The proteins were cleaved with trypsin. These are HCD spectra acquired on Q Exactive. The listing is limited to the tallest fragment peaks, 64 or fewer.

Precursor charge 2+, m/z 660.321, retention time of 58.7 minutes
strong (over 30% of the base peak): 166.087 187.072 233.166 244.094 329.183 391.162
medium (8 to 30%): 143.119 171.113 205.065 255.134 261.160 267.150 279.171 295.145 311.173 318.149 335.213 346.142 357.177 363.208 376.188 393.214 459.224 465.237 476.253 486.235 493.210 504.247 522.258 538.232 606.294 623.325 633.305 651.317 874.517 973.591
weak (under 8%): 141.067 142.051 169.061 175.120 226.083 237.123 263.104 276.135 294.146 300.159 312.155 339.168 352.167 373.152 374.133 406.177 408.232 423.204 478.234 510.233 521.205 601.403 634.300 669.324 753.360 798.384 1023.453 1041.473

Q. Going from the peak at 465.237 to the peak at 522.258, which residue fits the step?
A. The two peaks differ by 57.021; this matches glycine (G), residue mass 57.021.

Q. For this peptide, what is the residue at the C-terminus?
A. Phenylalanine, F.

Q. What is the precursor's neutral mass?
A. Result 1318.627 Da; calc: (m/z − 1.00728) × 2.

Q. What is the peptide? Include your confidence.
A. LFDQFFGEGLF, 0.99

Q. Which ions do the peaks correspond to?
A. y1 = 166.087 | internal-GEG-H2O = 226.083 | a2 = 233.166 | internal-GEG = 244.094 | b2 = 261.160 | y2 = 279.171 | internal-FFG = 352.167 | internal-GEGL = 357.177 | b3 = 376.188 | internal-FDQ = 391.162 | internal-QFF = 423.204 | y4 = 465.237 | a4 = 476.253 | b4-H2O = 486.235 | b4 = 504.247 | y5 = 522.258 | internal-FDQF = 538.232 | a5 = 623.325 | b5-H2O = 633.305 | b5 = 651.317 | y6 = 669.324 | b6 = 798.384 | b9-H2O = 1023.453 | b9 = 1041.473

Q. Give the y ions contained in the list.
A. y1, y2, y4, y5 and y6.

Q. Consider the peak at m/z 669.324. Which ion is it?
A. The ion at m/z 669.324 is y6, corresponding to the last 6 residues (FGEGLF), charge 1+.

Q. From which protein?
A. Alpha-crystallin A chain (CRYAA, P02489), residues 22 to 32.